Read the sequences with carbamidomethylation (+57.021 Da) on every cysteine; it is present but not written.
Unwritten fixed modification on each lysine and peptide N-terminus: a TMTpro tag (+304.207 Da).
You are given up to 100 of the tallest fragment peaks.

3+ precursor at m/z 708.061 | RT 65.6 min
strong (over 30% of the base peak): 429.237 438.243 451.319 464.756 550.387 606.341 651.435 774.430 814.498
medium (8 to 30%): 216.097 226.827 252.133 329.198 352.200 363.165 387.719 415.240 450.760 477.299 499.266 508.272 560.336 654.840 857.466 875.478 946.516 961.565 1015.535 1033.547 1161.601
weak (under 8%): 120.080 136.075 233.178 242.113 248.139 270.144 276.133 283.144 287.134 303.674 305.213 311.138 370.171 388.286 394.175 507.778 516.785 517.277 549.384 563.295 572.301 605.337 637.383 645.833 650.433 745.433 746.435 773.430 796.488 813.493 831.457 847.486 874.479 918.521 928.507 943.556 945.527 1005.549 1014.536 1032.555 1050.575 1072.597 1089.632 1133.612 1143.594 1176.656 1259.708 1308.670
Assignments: 451.319 = y1 | 550.387 = y2 | 651.435 = y3 | 814.498 = y4 | 961.565 = y5 | 1089.632 = y6 | 1176.656 = y7 | 477.299 = b2 | 606.341 = b3 | 774.430 = b5 | 875.478 = b6 | 946.516 = b7 | 1033.547 = b8 | 1161.601 = b9 | 1308.670 = b10 | 796.488 = y4-H2O | 943.556 = y5-H2O | 1072.597 = y6-NH3 | 857.466 = b6-H2O | 928.507 = b7-H2O | 1015.535 = b8-H2O | 1143.594 = b9-H2O | 746.435 = a5 | 847.486 = a6 | 918.521 = a7 | 1005.549 = a8 | 1133.612 = a9 | 216.097 = internal SQ | 248.139 = internal QF-CO | 252.133 = internal PAT-H2O | 270.144 = internal PAT | 276.133 = internal QF | 283.144 = internal FY-CO | 287.134 = internal ASQ | 311.138 = internal FY | 363.165 = internal SQF | 120.080 = Imm-F | 136.075 = Imm-Y | 305.213 = whole tag
Sequence: TAT[Formyl]PATASQFYTVK
Estimated confidence: 85%
Theoretical neutral mass: 2121.1603 Da
Backbone bonds with an ion: 11 of 13
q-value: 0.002
Observed mass: 2121.161 Da
Order taken from the database: T1-A2, P4-A5

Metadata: Digest: trypsin. Instrument = Orbitrap Fusion Lumos.